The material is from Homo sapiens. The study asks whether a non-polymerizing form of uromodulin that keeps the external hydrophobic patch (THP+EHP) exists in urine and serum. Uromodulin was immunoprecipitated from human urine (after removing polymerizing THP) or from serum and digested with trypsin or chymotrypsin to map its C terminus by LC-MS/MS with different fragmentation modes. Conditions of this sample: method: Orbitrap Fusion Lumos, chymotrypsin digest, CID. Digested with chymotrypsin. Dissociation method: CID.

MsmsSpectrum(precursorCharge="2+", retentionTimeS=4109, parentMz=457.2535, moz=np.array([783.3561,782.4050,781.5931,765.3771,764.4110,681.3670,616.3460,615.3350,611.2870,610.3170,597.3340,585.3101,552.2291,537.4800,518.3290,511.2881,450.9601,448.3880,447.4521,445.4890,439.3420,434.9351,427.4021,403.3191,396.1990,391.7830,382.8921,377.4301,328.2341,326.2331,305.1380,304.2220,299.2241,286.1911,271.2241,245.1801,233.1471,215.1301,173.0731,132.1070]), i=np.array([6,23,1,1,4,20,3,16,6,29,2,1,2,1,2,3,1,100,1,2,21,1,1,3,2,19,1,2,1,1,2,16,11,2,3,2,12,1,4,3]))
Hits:
1. IGGAPDVATL (0.90)
Molecular formula: C40H68N10O14
Theoretical neutral mass: 912.4916 Da
Precursor mass error: +0.9 ppm
From protein: Basement membrane-specific heparan sulfate proteoglycan core protein (HSPG2, P98160)
Species: Homo sapiens
Stretches of unproven order: I1-A4, P5-V7
Annotated peaks:
610.3170: b7
782.4050: b9
681.3670: b8
615.3350: y6
233.1471: y2
764.4110: b9-H2O
616.3460: y6 isotope
132.1070: y1
597.3340: y6-H2O